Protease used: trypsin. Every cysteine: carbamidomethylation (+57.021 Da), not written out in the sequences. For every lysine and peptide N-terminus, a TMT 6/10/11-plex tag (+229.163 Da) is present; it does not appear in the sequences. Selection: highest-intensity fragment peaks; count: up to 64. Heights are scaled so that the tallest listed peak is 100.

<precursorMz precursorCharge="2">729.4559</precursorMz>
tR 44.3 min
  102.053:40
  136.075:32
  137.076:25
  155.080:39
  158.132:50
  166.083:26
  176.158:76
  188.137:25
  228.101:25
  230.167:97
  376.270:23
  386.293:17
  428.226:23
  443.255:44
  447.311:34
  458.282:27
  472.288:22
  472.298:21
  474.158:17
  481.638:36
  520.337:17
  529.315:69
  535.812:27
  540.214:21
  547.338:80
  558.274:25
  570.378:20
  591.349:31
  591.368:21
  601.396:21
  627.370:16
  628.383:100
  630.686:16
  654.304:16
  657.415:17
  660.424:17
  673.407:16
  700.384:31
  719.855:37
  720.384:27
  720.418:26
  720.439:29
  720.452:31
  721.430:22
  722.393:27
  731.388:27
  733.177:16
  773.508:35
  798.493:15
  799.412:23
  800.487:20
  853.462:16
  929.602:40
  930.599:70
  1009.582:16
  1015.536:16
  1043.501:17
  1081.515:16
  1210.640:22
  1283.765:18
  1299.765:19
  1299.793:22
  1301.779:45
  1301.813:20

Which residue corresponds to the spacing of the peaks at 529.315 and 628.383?
Observed 99.068, residue mass 99.068, matched to valine (V).

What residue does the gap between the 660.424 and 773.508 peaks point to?
Spacing 113.084 -> leucine or isoleucine (L/I), residue mass 113.084.

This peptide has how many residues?
10 residues long.

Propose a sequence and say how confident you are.
1. ALDVGLLNGK (0.99)

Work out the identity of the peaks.
y1 at 376.270, a2 at 386.293, b3 at 529.315, y3 at 547.338, b4 at 628.383, y4 at 660.424, precursor-H2O^2 at 720.452, y5 at 773.508, b6 at 798.493, y7 at 929.602

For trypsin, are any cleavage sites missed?
It has none.

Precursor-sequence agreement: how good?
By calculation the m/z is 729.4582, which means an error of -3.2 ppm.

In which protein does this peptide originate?
DAGKc domain-containing protein (HaLaN_08499, A0A699YU42, Haematococcus lacustris), residues 186 to 195.